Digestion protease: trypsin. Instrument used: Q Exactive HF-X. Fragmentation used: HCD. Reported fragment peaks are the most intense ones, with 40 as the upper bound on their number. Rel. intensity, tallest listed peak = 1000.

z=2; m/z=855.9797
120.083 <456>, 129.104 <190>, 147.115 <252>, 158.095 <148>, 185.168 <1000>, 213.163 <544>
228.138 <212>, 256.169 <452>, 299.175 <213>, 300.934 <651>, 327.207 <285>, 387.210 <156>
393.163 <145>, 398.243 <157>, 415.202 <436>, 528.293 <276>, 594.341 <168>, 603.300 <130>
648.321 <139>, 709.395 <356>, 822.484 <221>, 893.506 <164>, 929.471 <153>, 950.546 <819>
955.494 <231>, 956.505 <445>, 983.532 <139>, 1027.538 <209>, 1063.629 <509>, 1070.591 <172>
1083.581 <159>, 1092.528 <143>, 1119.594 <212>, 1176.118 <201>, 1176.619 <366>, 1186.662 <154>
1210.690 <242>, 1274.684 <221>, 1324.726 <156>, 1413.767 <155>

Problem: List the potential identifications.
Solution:
1. AAIMNFLGAISFTGVAK, firm, 99%

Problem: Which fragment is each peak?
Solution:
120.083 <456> Imm-F, 129.104 <190> y1-H2O, 147.115 <252> y1, 158.095 <148> ?, 185.168 <1000> ?, 213.163 <544> ?
228.138 <212> internal GVA, 256.169 <452> b3, 299.175 <213> ?, 300.934 <651> ?, 327.207 <285> ?, 387.210 <156> b4
393.163 <145> internal MNF, 398.243 <157> ?, 415.202 <436> ?, 528.293 <276> ?, 594.341 <168> ?, 603.300 <130> ?
648.321 <139> b6, 709.395 <356> y7, 822.484 <221> y8, 893.506 <164> y9, 929.471 <153> ?, 950.546 <819> y10
955.494 <231> ?, 956.505 <445> ?, 983.532 <139> ?, 1027.538 <209> ?, 1063.629 <509> y11, 1070.591 <172> ?
1083.581 <159> ?, 1092.528 <143> ?, 1119.594 <212> ?, 1176.118 <201> ?, 1176.619 <366> ?, 1186.662 <154> ?
1210.690 <242> y12, 1274.684 <221> ?, 1324.726 <156> y13, 1413.767 <155> ?